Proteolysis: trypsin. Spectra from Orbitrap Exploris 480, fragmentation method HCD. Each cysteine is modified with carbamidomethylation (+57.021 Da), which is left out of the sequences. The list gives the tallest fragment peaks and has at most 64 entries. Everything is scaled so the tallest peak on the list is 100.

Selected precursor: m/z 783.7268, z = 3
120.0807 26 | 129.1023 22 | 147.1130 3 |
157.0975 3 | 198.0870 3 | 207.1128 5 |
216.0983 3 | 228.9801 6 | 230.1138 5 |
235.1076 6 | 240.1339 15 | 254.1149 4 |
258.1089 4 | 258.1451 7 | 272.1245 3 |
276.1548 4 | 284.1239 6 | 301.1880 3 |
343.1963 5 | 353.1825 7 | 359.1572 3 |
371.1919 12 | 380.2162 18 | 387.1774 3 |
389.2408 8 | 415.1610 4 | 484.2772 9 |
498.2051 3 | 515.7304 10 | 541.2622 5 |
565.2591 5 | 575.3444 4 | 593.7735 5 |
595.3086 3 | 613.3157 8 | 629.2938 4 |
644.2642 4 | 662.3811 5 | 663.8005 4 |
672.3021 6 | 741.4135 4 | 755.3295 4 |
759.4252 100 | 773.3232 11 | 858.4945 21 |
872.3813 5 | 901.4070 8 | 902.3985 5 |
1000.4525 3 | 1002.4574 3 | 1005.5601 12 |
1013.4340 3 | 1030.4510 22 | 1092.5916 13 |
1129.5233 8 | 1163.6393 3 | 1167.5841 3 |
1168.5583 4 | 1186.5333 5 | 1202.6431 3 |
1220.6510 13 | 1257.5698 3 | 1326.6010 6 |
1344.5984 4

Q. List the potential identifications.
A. KEPGEMTQEVGASFVPSSVIEK, very strong

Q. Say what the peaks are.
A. 759.4252 = y7 | 120.0807 = imm(F) | 1030.4510 = b9 | 129.1023 = y1-H2O | 858.4945 = y8 | 380.2162 = y7++ | 240.1339 = b2-H2O | 1220.6510 = y12 | 1092.5916 = y10 | 1005.5601 = y9 | 371.1919 = int. VPSS | 515.7304 = b9++ | 484.2772 = int. PSSVI | 901.4070 = b8 | 1129.5233 = b10 | 613.3157 = int. PSSVIE | 389.2408 = y3 | 258.1451 = b2 | 1326.6010 = b13-H2O | 672.3021 = b6 | 284.1239 = int. EPG | 235.1076 = int. SF | 541.2622 = b5 | 593.7735 = b11++ | 662.3811 = y6 | 207.1128 = int. SF-CO | 1186.5333 = b11 | 565.2591 = b10++ | 230.1138 = int. TQ | 663.8005 = b13-H2O++ | 755.3295 = b7-H2O | 276.1548 = y2 | 741.4135 = y7-H2O | 1344.5984 = b13 | 254.1149 = int. PSS-H2O | 629.2938 = b12++ | 575.3444 = y5 | 258.1089 = int. QE | 1257.5698 = b12 | 147.1130 = y1 | 1163.6393 = y11 | 157.0975 = int. VG | 198.0870 = int. GAS-H2O | 359.1572 = int. TQE | 1202.6431 = y12-H2O | 1002.4574 = a9 | 272.1245 = int. PSS | 216.0983 = int. GAS | 387.1774 = b7++ | 1013.4340 = b9-NH3

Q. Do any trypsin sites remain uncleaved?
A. 1, namely after K1.

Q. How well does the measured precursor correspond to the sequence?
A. Compared with the calculated m/z (783.7263), the error amounts to +0.7 ppm.

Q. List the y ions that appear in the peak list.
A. y1, y2, y3, y5, y6, y7, y8, y9, y10, y11 and y12.